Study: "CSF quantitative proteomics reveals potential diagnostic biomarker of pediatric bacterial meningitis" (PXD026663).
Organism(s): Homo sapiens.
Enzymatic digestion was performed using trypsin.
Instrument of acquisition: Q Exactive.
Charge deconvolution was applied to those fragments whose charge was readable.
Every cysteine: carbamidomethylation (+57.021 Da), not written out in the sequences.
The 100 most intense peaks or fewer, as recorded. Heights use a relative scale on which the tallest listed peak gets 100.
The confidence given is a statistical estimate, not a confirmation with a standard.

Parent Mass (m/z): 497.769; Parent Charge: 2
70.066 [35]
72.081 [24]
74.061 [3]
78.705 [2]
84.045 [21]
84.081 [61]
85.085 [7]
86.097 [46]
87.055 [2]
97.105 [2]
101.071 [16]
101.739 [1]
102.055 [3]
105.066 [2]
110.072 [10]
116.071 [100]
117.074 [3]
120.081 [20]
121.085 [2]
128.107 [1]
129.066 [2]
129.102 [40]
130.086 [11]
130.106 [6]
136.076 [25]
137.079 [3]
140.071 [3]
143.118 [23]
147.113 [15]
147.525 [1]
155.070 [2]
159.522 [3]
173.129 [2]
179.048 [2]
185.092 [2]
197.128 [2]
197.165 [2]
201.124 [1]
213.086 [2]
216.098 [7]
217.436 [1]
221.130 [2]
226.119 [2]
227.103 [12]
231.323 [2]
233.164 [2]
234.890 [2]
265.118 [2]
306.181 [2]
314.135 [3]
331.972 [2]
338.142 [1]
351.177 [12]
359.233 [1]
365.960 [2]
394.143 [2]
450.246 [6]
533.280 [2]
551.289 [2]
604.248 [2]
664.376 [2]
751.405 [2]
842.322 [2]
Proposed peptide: VNHVTLSQP
Conf.: very high
Runners-up: none found
Mods: none
Calculated mass: 993.5243 Da
Bond coverage: 6 of 8
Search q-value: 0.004
Organism: Homo sapiens
Observed mass: 993.523 Da
Specificity: one end was not made by the enzyme
Order not fixed by the main ion series: V1-H3
Peaks accounted for: 70.07 (Imm-P) | 72.08 (Imm-V) | 74.06 (Imm-T) | 84.05 (Imm-Q-NH3) | 86.10 (Imm-L/I) | 87.06 (Imm-N) | 101.07 (Imm-Q) | 110.07 (Imm-H) | 116.07 (y1) | 117.07 (y1 13C) | 173.13 (VT-CO internal) | 201.12 (VT internal) | 216.10 (SQ internal) | 226.12 (y2-H2O) | 227.10 (y2-NH3) | 314.14 (y3-NH3) | 351.18 (b3) | 450.25 (b4) | 533.28 (b5-H2O) | 551.29 (b5) | 664.38 (b6) | 751.41 (b7)